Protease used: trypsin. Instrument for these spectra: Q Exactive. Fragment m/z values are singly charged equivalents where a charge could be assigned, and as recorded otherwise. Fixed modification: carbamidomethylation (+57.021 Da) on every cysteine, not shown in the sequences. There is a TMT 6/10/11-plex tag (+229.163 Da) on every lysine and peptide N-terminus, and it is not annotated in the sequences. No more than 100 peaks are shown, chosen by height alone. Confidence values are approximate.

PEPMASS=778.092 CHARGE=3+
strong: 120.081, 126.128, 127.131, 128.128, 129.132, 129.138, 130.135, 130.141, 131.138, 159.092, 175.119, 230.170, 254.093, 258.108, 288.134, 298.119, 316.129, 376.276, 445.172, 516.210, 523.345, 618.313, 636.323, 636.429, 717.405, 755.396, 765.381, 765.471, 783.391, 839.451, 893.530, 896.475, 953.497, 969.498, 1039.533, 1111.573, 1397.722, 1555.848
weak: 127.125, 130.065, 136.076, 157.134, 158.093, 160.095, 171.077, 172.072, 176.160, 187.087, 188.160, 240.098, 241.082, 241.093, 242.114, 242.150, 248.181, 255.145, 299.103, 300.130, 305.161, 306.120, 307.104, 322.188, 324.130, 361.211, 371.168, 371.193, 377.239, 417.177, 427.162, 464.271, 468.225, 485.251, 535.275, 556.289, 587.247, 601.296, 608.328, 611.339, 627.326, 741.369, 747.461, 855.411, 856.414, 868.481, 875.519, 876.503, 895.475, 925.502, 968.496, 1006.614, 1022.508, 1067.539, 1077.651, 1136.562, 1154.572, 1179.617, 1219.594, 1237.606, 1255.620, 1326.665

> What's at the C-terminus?
K, that is, lysine.

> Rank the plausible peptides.
MSSTFIGNSTAIQELFK
ID confidence: 95%

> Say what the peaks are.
[(120.081, "Imm-F"), (126.128, "tag reporter"), (127.125, "tag reporter"), (127.131, "tag reporter"), (128.128, "tag reporter"), (129.132, "tag reporter"), (129.138, "tag reporter"), (130.135, "tag reporter"), (130.141, "tag reporter"), (131.138, "tag reporter"), (172.072, "internal GN"), (230.170, "intact tag"), (240.098, "internal QE-H2O"), (242.150, "internal IQ"), (258.108, "internal QE"), (361.211, "b1+"), (371.193, "internal IQE"), (376.276, "y1+"), (523.345, "y2+"), (535.275, "b3+"), (608.328, "a4+"), (618.313, "b4-H2O+"), (636.323, "b4+"), (636.429, "y3+"), (747.461, "y4-H2O+"), (755.396, "a5+"), (765.381, "b5-H2O+"), (765.471, "y4+"), (783.391, "b5+"), (868.481, "a6+"), (875.519, "y5-H2O+"), (876.503, "y5-NH3+"), (893.530, "y5+"), (896.475, "b6+"), (925.502, "a7+"), (953.497, "b7+"), (1006.614, "y6+"), (1067.539, "b8+"), (1077.651, "y7+"), (1136.562, "b9-H2O+"), (1154.572, "b9+"), (1237.606, "b10-H2O+"), (1255.620, "b10+"), (1326.665, "b11+")]

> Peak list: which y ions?
y1, y2, y3, y4, y5, y6 and y7.

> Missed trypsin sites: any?
None.

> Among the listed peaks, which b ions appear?
b1, b3, b4, b5, b6, b7, b8, b9, b10 and b11.